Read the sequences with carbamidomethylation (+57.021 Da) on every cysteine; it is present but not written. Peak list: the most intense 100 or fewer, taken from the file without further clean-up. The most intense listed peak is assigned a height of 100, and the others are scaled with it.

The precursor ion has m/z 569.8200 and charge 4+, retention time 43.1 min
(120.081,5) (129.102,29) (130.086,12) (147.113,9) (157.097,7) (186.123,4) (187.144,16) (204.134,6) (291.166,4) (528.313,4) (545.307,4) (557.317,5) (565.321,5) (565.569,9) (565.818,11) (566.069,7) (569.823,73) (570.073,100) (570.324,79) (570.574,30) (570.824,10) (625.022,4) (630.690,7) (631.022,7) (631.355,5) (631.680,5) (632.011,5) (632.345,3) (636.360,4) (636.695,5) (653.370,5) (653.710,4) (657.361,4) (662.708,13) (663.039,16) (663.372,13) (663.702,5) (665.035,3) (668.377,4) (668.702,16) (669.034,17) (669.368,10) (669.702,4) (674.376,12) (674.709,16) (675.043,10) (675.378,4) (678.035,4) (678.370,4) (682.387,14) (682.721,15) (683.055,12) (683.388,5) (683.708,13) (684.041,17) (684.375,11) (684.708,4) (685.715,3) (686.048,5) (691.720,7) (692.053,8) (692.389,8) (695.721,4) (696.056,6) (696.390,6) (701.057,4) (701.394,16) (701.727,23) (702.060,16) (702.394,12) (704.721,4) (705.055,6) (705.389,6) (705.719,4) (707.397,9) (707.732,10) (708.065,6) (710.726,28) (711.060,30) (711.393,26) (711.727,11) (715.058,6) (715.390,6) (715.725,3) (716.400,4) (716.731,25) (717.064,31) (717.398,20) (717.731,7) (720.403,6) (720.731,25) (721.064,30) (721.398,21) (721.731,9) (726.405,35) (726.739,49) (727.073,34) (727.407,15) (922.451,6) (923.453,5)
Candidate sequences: {"VGVNGFGRIGRLVTRAAFNSGK": 0.99}
Mass error: -6.7 ppm; Protein match: Glyceraldehyde-3-phosphate dehydrogenase (GAPDH, P04406); Residues: 6-27; Order taken from the database: G5-R11, L12-R15, A16-N19
Peak identities:
147.113: y1
204.134: y2
291.166: y3
636.360: y18(3+)
674.376: y19(3+)
707.397: y20(3+)
726.405: y21(3+)
157.097: b2
557.317: b11(2+)
528.313: b15(3+)
662.708: b19(3+)
691.720: b20(3+)
710.726: b21(3+)
130.086: y1-NH3
186.123: y2-H2O
129.102: a2
565.321: prec-H2O(4+)
565.569: prec-NH3(4+)
569.823: prec(4+)
120.081: Imm-F
565.818: prec-NH3(4+) iso1
566.069: prec-NH3(4+) iso2
570.073: prec(4+) iso1
570.324: prec(4+) iso2
570.574: prec(4+) iso3
636.695: y18(3+) iso1
663.039: b19(3+) iso1
663.372: b19(3+) iso2
663.702: b19(3+) iso3
674.709: y19(3+) iso1
675.043: y19(3+) iso2
675.378: y19(3+) iso3
692.053: b20(3+) iso1
692.389: b20(3+) iso2
707.732: y20(3+) iso1
708.065: y20(3+) iso2
711.060: b21(3+) iso1
711.393: b21(3+) iso2
711.727: b21(3+) iso3
726.739: y21(3+) iso1
727.073: y21(3+) iso2
727.407: y21(3+) iso3

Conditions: The sample was taken from Homo sapiens. Protein digestion was performed with trypsin. Fragmentation: HCD.